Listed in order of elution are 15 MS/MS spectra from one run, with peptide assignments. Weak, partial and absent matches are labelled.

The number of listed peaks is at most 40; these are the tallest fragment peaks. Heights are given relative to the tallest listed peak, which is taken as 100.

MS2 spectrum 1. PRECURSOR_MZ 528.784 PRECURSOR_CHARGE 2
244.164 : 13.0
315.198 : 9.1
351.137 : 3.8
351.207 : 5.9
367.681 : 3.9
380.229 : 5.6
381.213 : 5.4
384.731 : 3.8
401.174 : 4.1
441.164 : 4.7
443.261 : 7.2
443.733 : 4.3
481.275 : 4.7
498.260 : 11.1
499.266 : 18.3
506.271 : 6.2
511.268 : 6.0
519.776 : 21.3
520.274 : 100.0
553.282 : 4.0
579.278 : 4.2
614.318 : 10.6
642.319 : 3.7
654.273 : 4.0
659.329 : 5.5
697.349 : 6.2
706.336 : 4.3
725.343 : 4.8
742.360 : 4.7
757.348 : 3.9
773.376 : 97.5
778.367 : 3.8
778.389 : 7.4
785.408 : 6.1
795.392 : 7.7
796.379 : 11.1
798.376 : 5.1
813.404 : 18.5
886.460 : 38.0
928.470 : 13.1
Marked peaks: 244.164 (y(2)), 315.198 (y(3)), 380.229 (b(3)-18), 381.213 (b(3)-17), 443.261 (y(4)), 443.733 (y(8)^2), 519.776 (p-18^2), 520.274 (p-17^2), 614.318 (b(5)), 642.319 (y(6)-17), 659.329 (y(6)), 725.343 (b(6)-17), 742.360 (b(6)), 773.376 (y(7)), 785.408 (a(7)), 795.392 (b(7)-18), 796.379 (b(7)-17), 813.404 (b(7)), 886.460 (y(8))
Sequence: (ac)-KLNESQAPK - strong, 85%
Calculated mass: 1055.5611 Da
Matched intensity: 74%
Bond coverage: 6 of 8

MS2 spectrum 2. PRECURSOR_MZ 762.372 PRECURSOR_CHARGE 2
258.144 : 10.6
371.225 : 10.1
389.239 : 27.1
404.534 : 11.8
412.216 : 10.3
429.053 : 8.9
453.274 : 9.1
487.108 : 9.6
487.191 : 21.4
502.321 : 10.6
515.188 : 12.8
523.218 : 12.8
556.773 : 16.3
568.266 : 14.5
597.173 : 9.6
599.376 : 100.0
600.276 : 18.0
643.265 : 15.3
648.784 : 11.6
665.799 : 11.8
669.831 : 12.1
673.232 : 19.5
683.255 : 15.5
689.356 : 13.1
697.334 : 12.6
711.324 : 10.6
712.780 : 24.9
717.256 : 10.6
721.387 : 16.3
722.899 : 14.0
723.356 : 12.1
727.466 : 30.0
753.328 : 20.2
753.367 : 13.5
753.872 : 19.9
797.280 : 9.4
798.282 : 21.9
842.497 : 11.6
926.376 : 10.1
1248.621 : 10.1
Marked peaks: 258.144 (y(2)-18), 371.225 (b(3)), 389.239 (y(3)), 502.321 (y(4)), 568.266 (b(9)^2), 599.376 (y(5)), 697.334 (y(11)-17^2), 727.466 (y(6)), 753.367 (p-18^2), 753.872 (p-17^2), 797.280 (b(6)), 842.497 (y(7)), 1248.621 (b(10))
Sequence: LKEC(triox)C(cam)DKPLLEK - strong, 90%
Calculated mass: 1522.7371 Da
Matched intensity: 42%
Bond coverage: 7 of 11

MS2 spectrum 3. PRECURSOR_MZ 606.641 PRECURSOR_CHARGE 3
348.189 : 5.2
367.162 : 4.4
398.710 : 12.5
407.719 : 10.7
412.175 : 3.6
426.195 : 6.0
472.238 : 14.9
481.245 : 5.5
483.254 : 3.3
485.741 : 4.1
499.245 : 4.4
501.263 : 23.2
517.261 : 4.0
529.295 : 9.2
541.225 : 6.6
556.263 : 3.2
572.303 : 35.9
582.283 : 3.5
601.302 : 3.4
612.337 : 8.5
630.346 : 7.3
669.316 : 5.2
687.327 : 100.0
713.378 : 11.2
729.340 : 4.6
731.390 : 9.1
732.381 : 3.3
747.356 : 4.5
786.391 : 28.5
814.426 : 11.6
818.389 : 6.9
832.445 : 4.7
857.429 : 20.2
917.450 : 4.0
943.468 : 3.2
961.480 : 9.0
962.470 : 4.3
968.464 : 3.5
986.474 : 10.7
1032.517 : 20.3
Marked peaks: 407.719 (b(8)-18^2), 472.238 (b(9)-18^2), 481.245 (b(9)^2), 483.254 (y(5)-18), 501.263 (y(5)), 529.295 (b(5)), 572.303 (y(6)), 612.337 (b(6)-18), 630.346 (b(6)), 669.316 (y(7)-18), 687.327 (y(7)), 713.378 (b(7)-18), 729.340 (y(15)-18^2), 731.390 (b(7)), 786.391 (y(8)), 814.426 (b(8)-18), 832.445 (b(8)), 857.429 (y(9)), 943.468 (b(9)-18), 961.480 (b(9)), 968.464 (y(10)-18), 986.474 (y(10)), 1032.517 (b(10))
Sequence: TLKGETTTEAVDAAT(-h2o)AEK - moderate, 80%; TLKGETTTEAVDAATAE(-h2o)K - very weak, 10%
The doubt is over which residue is modified.

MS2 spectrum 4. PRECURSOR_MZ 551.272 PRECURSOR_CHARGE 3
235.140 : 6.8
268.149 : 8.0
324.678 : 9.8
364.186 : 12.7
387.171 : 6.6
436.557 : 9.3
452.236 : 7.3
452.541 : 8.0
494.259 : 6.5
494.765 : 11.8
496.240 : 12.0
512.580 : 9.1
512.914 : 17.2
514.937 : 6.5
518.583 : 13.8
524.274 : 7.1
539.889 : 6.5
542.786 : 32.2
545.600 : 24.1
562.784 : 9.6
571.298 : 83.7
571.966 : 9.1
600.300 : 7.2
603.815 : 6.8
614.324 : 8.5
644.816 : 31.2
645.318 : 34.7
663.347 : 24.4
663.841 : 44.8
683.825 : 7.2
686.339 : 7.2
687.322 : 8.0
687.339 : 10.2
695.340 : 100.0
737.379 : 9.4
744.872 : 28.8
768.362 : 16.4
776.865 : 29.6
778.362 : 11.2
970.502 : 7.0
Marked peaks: 235.140 (a(2)), 364.186 (b(3)), 494.259 (y(8)^2), 542.786 (y(9)^2), 545.600 (p-17^3), 562.784 (y(10)-17^2), 571.298 (y(10)^2), 644.816 (y(11)^2), 645.318 (y(11)^2 iso1), 686.339 (y(12)-18^2), 687.322 (b(12)-17^2), 695.340 (y(12)^2), 744.872 (y(13)-64^2), 768.362 (y(13)-17^2), 776.865 (y(13)^2), 970.502 (y(8)-17)
Sequence: VYTM(ox)GPPRE(me)ELSSR - very weak, 30%; VYTM(ox)GPPREE(me)LSSR - very weak, 30%; VYTM(ox)GPPR(me)EELSSR - very weak, 30%
The doubt is over which residue is modified.

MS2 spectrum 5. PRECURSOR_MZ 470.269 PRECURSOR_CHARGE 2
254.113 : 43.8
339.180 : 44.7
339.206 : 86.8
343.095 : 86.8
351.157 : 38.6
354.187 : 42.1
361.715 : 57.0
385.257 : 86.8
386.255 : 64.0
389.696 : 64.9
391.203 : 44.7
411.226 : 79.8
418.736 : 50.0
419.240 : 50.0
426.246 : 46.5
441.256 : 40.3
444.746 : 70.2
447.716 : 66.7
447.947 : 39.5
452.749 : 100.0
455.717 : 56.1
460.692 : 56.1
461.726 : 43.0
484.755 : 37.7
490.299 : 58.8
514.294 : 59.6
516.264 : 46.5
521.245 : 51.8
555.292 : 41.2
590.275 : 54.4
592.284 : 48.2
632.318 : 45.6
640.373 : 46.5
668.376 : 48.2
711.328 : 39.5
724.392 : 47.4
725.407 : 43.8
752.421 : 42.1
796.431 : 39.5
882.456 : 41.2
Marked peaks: 385.257 (y(3)), 426.246 (b(3)), 514.294 (y(4)), 555.292 (b(4)), 668.376 (b(5)), 724.392 (y(6)-17)
Sequence: (ac)-RNLELPR - weak, 55%

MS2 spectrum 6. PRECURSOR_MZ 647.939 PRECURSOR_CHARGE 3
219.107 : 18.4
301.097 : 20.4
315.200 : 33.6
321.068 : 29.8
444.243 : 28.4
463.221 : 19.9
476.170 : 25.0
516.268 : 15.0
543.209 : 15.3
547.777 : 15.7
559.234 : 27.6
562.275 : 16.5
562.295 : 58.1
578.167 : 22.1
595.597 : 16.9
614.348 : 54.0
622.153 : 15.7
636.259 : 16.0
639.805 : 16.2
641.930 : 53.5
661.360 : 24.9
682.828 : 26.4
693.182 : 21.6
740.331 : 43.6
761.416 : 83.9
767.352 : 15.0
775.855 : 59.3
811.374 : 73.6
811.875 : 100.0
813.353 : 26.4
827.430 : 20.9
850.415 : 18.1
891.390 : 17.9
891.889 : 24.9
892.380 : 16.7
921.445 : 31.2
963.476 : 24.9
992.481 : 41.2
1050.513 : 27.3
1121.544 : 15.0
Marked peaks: 321.068 (b(2)), 444.243 (y(4)), 578.167 (b(5)), 614.348 (y(6)), 641.930 (p-18^3), 682.828 (y(12)^2), 761.416 (y(7)), 775.855 (y(14)^2), 811.374 (y(15)^2), 811.875 (y(15)^2 iso1), 891.390 (y(16)^2), 891.889 (y(16)^2 iso1), 921.445 (y(8)), 992.481 (y(9))
Sequence: C(cam)C(cam)AADDKEAC(cam)FAVE(me)GPK - weak, 50%; C(cam)C(cam)AADDKEAC(cam)FAVEGPK(me) - very weak, 10%
The doubt is over which residue is modified.

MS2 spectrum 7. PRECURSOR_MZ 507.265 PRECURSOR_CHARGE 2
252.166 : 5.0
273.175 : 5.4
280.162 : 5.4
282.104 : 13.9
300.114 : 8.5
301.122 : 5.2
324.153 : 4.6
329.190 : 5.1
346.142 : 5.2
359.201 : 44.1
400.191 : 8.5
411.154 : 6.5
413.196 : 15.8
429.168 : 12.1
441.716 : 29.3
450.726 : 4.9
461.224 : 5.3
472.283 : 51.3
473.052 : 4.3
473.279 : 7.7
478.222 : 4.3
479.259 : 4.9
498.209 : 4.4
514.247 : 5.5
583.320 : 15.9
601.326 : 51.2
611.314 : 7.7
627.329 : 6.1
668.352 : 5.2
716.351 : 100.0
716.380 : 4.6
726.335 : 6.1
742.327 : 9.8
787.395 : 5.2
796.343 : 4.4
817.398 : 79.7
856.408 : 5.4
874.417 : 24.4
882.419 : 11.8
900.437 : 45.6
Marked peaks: 280.162 (b(3)-18), 359.201 (y(3)), 413.196 (b(4)), 472.283 (y(4)), 583.320 (y(5)-18), 601.326 (y(5)), 716.351 (y(6)), 817.398 (y(7)), 856.408 (y(8)-18), 874.417 (y(8))
Sequence: (+26)-LGTDEISPR - strong, 85%
Calculated mass: 1012.5189 Da
Matched intensity: 60%
Bond coverage: 6 of 8

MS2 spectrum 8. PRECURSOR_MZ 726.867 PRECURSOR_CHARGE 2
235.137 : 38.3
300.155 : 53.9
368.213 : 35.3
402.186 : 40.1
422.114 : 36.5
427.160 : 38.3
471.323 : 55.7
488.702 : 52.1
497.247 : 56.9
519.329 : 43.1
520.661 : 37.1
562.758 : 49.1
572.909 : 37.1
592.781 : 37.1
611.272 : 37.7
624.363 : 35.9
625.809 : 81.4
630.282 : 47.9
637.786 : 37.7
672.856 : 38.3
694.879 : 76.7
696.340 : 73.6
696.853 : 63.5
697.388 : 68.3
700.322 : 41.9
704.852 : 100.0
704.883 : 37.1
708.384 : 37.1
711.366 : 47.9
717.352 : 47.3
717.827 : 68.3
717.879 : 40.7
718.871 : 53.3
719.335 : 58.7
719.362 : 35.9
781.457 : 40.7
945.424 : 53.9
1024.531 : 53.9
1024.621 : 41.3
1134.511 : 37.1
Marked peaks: none made
Sequence: unknown

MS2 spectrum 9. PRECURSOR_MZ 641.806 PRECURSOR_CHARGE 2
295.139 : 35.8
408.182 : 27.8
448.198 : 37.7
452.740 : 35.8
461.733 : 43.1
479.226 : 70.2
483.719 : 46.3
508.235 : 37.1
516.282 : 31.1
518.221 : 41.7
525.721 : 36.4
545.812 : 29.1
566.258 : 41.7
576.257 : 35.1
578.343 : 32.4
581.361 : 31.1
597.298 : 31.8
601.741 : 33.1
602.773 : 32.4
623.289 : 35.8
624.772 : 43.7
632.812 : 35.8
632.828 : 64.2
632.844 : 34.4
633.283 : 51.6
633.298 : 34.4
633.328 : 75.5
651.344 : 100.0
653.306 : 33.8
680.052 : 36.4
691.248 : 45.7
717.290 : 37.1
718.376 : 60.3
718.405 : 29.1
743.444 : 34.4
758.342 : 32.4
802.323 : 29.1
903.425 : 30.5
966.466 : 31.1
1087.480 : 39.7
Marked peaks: none made
Sequence: not identified

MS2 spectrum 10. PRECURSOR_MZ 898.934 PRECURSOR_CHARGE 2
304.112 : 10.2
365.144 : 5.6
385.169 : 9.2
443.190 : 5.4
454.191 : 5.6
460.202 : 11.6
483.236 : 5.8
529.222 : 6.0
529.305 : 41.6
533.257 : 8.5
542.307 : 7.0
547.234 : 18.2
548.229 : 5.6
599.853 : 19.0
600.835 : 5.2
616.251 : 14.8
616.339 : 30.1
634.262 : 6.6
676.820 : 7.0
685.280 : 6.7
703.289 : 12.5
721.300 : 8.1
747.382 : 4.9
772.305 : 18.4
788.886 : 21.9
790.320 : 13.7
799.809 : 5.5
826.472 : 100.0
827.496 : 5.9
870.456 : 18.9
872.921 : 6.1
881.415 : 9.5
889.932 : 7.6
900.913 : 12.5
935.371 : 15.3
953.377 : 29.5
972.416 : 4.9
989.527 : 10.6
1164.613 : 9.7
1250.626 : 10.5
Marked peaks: 304.112 (b(3)), 385.169 (b(4)-18), 460.202 (b(5)), 529.222 (b(6)-18), 529.305 (y(5)), 547.234 (b(6)), 616.251 (b(7)-18), 616.339 (y(6)), 634.262 (b(7)), 703.289 (b(8)-18), 721.300 (b(8)), 747.382 (y(15)^2), 790.320 (b(9)-18), 826.472 (y(8)), 889.932 (p-18^2), 953.377 (b(10)-18), 989.527 (y(9)), 1250.626 (y(12))
Sequence: (ac)-SSSVGSSSSYPISPAVSR - strong, 85%
Calculated mass: 1795.8588 Da
Matched intensity: 62%
Bond coverage: 9 of 17

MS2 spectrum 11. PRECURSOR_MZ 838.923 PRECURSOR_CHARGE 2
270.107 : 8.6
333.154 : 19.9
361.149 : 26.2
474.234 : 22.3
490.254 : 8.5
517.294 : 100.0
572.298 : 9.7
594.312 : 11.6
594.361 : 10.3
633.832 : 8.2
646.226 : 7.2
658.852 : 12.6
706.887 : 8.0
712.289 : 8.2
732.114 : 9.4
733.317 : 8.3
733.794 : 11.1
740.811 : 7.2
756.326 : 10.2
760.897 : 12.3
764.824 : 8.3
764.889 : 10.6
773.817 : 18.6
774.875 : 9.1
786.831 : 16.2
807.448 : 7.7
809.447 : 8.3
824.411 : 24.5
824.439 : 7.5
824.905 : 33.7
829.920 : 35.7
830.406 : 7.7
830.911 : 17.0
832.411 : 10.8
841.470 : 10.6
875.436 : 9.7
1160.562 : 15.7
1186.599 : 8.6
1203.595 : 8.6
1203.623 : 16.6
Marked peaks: 333.154 (a(3)), 361.149 (b(3)), 474.234 (b(4)), 517.294 (y(5)), 658.852 (y(12)^2), 760.897 (y(14)^2), 829.920 (p-18^2), 830.406 (p-17^2), 875.436 (y(8)), 1160.562 (b(10)), 1186.599 (y(11)-17), 1203.623 (y(11))
Sequence: (ac)-NGFIQSLKDDPSVSK - weak, 40%

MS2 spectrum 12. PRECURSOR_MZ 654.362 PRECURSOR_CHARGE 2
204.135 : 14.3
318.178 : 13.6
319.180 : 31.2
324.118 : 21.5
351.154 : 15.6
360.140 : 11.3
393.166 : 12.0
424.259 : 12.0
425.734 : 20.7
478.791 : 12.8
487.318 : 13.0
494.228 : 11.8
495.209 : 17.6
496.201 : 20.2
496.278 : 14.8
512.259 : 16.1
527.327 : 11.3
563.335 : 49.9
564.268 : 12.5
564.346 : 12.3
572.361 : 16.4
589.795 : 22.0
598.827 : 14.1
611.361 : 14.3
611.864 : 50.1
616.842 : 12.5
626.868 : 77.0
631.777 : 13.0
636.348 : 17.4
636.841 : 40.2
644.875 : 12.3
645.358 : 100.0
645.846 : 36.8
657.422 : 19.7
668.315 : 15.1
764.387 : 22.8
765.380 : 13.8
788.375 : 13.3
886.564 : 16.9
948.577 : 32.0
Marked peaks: 204.135 (y(2)), 318.178 (y(3)), 360.140 (b(3)), 527.327 (y(5)-17), 645.358 (p-18^2), 645.846 (p-17^2), 657.422 (y(6)), 764.387 (b(6)), 948.577 (y(8))
Sequence: (ac)-TDTYKLILNGK - strong, 85%
Calculated mass: 1306.7133 Da
Matched intensity: 29%
Bond coverage: 5 of 10

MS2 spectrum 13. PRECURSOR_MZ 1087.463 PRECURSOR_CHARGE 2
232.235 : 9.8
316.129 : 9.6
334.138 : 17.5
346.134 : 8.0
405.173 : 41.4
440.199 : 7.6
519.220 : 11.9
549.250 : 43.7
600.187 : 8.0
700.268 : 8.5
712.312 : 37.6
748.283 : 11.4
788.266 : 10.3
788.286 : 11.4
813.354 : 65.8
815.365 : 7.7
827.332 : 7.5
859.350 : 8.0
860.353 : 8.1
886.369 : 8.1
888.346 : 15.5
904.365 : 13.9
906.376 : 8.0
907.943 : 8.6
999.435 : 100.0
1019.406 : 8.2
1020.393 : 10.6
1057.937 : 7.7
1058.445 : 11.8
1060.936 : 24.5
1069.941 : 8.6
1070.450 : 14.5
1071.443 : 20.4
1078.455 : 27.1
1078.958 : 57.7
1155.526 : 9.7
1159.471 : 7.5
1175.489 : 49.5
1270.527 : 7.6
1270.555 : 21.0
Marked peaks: 316.129 (b(2)-18), 334.138 (b(2)), 405.173 (b(3)), 519.220 (b(4)), 549.250 (y(5)), 712.312 (y(6)), 748.283 (b(6)), 788.286 (b(7)-17), 813.354 (y(7)), 886.369 (b(8)-18), 904.365 (b(8)), 999.435 (y(8)), 1019.406 (b(9)), 1078.455 (p-18^2), 1078.958 (p-17^2), 1155.526 (y(10)), 1175.489 (b(11)), 1270.555 (y(11))
Sequence: (ac)-QYANDNGVDGVWTYDDATK - strong, 90%
Calculated mass: 2172.9236 Da
Matched intensity: 70%
Bond coverage: 10 of 18

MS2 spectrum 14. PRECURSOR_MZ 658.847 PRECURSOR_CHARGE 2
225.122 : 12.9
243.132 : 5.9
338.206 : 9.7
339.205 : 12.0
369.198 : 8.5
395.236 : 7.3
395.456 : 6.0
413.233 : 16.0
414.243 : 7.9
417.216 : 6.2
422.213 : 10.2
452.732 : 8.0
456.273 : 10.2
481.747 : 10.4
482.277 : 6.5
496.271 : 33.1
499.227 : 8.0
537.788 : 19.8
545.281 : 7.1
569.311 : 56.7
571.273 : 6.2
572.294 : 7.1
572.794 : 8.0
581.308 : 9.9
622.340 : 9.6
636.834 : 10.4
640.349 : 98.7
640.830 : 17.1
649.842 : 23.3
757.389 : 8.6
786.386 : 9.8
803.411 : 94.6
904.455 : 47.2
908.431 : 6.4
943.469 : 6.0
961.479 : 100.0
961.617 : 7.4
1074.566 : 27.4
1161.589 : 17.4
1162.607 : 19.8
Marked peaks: 225.122 (b(2)-18), 243.132 (b(2)), 338.206 (b(3)-18), 369.198 (y(3)), 413.233 (b(4)), 452.732 (y(8)^2), 482.277 (y(4)), 496.271 (b(5)-18), 537.788 (y(10)^2), 569.311 (y(5)), 572.294 (y(11)-18^2), 572.794 (y(11)-17^2), 581.308 (y(11)^2), 622.340 (y(6)-18), 640.349 (y(6)), 649.842 (p-18^2), 786.386 (y(7)-17), 803.411 (y(7)), 904.455 (y(8)), 943.469 (y(9)-18), 961.479 (y(9)), 1074.566 (y(10)), 1161.589 (y(11))
Sequence: (ac)-LSLGTYASLHGR - strong, 90%
Calculated mass: 1315.6884 Da
Matched intensity: 80%
Bond coverage: 9 of 11

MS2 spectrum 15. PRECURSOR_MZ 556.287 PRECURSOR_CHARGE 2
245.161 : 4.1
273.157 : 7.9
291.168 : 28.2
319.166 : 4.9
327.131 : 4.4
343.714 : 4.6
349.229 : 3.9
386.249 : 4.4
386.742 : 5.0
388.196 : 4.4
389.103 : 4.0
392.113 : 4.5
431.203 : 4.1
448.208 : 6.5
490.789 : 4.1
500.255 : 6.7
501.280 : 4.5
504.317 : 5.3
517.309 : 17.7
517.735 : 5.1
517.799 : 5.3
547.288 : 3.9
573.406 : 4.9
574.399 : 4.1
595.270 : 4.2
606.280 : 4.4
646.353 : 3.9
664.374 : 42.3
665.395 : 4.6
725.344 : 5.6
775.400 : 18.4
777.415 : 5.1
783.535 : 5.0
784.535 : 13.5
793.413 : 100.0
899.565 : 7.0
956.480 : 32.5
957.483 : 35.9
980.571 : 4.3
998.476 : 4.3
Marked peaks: 291.168 (a(2)), 319.166 (b(2)), 448.208 (b(3)), 517.309 (y(4)), 547.288 (p-18^2), 595.270 (b(4)), 664.374 (y(5)), 775.400 (y(6)-18), 793.413 (y(6)), 956.480 (y(7)), 957.483 (y(7) iso1)
Sequence: (ac)-IYEFTLQR - strong, 85%
Calculated mass: 1110.5710 Da
Matched intensity: 66%
Bond coverage: 4 of 7

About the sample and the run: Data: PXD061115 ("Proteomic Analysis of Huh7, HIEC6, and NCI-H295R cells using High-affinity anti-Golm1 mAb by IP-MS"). Species: Homo sapiens. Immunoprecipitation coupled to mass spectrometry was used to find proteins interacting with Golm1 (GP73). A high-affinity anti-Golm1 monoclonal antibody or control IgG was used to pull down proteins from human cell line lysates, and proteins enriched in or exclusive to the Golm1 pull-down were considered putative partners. Sample details: strain: HIEC-6; treatment: anti-Golm1 (GP73) antibody pull-down; extract: immunoprecipitation. Proteins were subjected to digestion with trypsin. Acquisition instrument: Bruker Daltonics timsTOF series.